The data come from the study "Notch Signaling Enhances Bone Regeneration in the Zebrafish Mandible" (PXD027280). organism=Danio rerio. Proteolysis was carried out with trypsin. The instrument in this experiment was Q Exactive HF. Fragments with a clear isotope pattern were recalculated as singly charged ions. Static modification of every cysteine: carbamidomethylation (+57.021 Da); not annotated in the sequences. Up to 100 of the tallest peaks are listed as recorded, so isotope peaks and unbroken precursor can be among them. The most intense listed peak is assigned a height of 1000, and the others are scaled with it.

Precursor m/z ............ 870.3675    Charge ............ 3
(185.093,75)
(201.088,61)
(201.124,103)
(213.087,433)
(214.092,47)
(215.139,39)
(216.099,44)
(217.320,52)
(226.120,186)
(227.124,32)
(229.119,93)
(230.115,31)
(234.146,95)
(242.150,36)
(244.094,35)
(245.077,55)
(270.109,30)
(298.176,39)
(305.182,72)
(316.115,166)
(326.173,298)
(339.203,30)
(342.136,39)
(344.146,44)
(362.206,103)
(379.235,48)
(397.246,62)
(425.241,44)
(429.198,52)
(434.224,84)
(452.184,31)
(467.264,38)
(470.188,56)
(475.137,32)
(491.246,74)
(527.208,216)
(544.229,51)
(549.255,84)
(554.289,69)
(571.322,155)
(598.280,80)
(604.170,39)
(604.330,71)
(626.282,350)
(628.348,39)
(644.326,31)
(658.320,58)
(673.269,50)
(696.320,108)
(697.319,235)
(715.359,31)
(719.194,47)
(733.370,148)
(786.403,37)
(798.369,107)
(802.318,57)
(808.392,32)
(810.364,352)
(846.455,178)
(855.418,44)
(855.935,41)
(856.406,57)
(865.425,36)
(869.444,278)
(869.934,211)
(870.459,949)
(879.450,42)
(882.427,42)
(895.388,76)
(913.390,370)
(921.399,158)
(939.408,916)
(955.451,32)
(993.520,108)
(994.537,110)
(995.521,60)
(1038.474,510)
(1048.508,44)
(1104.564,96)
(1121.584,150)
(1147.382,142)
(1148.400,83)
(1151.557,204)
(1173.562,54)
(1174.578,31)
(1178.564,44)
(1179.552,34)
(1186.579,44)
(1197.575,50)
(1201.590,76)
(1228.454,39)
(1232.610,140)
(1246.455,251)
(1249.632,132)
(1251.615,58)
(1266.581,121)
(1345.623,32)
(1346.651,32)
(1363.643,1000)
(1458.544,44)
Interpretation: AEDIDEEDDDVPDLVENFDEASK
Match confidence: confident
Could also be: nothing close
Modified residues: none | Molecular formula: C108H161N25O50 | Theoretical neutral mass: 2608.0824 Da | Mass error: -0.7 ppm | Explained intensity: 49% | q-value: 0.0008 | Protein match: Transcription factor BTF3 homolog 4 (btf3l4, Q6PC91) | Species: Danio rerio | Order not fixed by the main ion series: A1-E2, S22-K23
Fragment assignments: 185.09 -> PD-28 internal | 201.09 -> b2 | 201.12 -> DI-28 internal | 213.09 -> PD internal | 214.09 -> PD internal+i | 216.10 -> EN-28 internal | 229.12 -> DI internal | 234.15 -> y2 | 244.09 -> EN internal | 245.08 -> ED internal | 305.18 -> y3 | 316.12 -> b3 | 326.17 -> PDL internal | 344.15 -> DID internal | 425.24 -> VPDL internal | 429.20 -> b4 | 434.22 -> y4 | 544.23 -> b5 | 549.26 -> y5 | 673.27 -> b6 | 696.32 -> y6 | 802.32 -> b7 | 810.36 -> y7 | 895.39 -> y16-18^2 | 921.40 -> y8-18 | 939.41 -> y8 | 1038.47 -> y9 | 1147.38 -> b10 | 1151.56 -> y10 | 1228.45 -> b11-18 | 1246.46 -> b11 | 1266.58 -> y11 | 1345.62 -> y12-18 | 1363.64 -> y12 | 1458.54 -> b13